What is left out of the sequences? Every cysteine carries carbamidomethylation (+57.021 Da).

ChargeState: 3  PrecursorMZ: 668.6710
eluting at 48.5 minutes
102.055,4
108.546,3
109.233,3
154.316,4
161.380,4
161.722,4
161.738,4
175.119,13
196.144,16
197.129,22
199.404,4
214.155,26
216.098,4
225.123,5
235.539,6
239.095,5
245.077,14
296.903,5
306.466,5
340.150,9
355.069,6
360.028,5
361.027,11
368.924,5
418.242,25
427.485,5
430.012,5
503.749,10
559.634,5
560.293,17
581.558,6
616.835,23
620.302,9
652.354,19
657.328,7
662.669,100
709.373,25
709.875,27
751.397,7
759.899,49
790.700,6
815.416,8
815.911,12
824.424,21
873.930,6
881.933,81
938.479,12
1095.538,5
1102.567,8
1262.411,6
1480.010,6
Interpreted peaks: 175.12 [y1 +R], 418.24 [y4 +TAA], 620.30 [y6 +SD], 503.75 [y9^2 +RTE], 560.29 [y10^2 +L], 616.84 [y11^2 +L], 652.35 [y12^2 +A], 709.37 [y13^2 +N], 759.90 [y14^2 +T], 824.42 [y15^2 +E], 881.93 [y16^2 +D], 938.48 [y17^2 +L], 815.42 [y15-H2O^2], 815.91 [y15-NH3^2], 225.12 [b2-NH3], 340.15 [b3-NH3], 214.16 [a2], 662.67 [p-H2O^3], 216.10 [int. TN], 245.08 [int. DE], 102.06 [imm(E)], 709.88 [y13^2 13C]
Best hit: QLDETNALLRTESDTAAR (prob. 99%)
Modifications: none
Molecular formula: C81H138N26O33
Calculated mass: 2002.9920 Da
Mass error: -0.4 ppm
Matched intensity: 74%
Bonds covered: 12 of 17
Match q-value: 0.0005
Protein: Rho-associated protein kinase 2 (ROCK2, O75116)
Location: 563-580
Organism: Homo sapiens

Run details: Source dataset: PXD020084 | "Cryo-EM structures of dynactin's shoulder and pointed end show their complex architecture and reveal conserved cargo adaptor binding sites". The sample was obtained from Homo sapiens. Sample conditions: run type: fraction series; material: purified dynactin complex from brain; treatment: BS3 crosslinking; dose: 1.5 mM BS3; time: 2 hours crosslinking at 4 °C; extract: strong cation exchange crosslink enrichment; fraction: SCX fractions 16-17. The protease here was trypsin. The measurements were made on Orbitrap Fusion Lumos.